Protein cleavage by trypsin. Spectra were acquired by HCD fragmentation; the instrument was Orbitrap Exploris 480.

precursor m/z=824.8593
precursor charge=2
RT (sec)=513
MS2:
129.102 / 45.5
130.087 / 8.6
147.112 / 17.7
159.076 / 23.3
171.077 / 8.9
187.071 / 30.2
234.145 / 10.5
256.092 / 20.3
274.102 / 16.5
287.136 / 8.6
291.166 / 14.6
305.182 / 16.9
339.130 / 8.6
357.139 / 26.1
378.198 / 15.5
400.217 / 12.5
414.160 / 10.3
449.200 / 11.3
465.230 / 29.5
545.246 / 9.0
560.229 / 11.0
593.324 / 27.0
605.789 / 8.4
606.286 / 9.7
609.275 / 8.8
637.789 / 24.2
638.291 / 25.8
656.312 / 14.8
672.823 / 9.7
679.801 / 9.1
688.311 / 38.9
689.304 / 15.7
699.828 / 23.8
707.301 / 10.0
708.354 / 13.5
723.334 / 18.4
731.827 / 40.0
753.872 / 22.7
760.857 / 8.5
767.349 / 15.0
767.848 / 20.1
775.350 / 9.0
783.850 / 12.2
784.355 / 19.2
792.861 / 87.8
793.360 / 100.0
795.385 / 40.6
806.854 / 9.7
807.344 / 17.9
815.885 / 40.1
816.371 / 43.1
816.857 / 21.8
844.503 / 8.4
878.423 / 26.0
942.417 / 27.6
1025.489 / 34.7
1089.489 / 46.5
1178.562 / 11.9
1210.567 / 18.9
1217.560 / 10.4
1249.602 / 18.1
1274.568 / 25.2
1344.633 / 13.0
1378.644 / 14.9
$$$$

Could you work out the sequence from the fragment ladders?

For the precursor at m/z 824.8593 in charge state 2+, the neutral mass is 1647.704 Da.

Beginning at water plus a proton (19.018), read the y ions from the C-terminus:
y1 147.112: +128.094 = K
y2 234.145: +87.033 = S
y3 291.166: +57.021 = G
y4 378.198: +87.032 = S
y5 465.230: +87.032 = S
y6 593.324: +128.094 = K
y7 708.354: +115.030 = D
y8 795.385: +87.031 = S
y9 942.417: +147.032 = M(+15.99)
y10 1089.489: +147.072 = F
y12 1274.568: +185.079 = a gap that could be A + N, or G + Q
Final y -> MH+: 374.14 = residues left unassigned

b series, read from the N-terminus, beginning at a proton (1.007):
b(n) 187.071: +186.064 = a gap that could be W, or A + D, or E + G
b(n) 274.102: +87.031 = S
b(n) 560.229: +286.127 = residues left unassigned
b(n) 707.301: +147.072 = F

Across the two ladders, b 274.102 to the complement of y 1274.568: 101.05 = T

Sequence with mass gaps: (186.064 Da)ST(185.079 Da)FM[Oxidation]SDKSSGSK.

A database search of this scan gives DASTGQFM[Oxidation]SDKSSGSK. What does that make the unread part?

186.064: DA, 186.064 by calculation
185.079: GQ, 185.080 by calculation
Calculated mass 1647.705 Da; observed 1647.704 Da.

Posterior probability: 99%
Peaks accounted for:
y1-H2O 129.102
y1-NH3 130.087
y1 147.112
a2 159.076
b2 187.071
y2 234.145
b3-H2O 256.092
b3 274.102
internal TGQ 287.136
y3 291.166
b4-H2O 357.139
y4 378.198
b5-H2O 414.160
y5 465.230
y10²⁺ 545.246
b6 560.229
y6 593.324
y12-CH4SO²⁺ 605.789
y12-CH4SO²⁺ 13C 606.286
y11²⁺ 609.275
y12²⁺ 637.789
y12²⁺ 13C 638.291
y13-CH4SO²⁺ 656.312
y13-NH3²⁺ 679.801
y13²⁺ 688.311
y14-CH4SO²⁺ 699.828
b7 707.301
y7 708.354
y14²⁺ 731.827
y15²⁺ 767.349
y15²⁺ 13C 767.848
precursor-CH4SO²⁺ 792.861
precursor-CH4SO²⁺ 13C 793.360
y8 795.385
y9-CH4SO 878.423
y9 942.417
y10-CH4SO 1025.489
y10 1089.489
y12-CH4SO 1210.567
y12 1274.568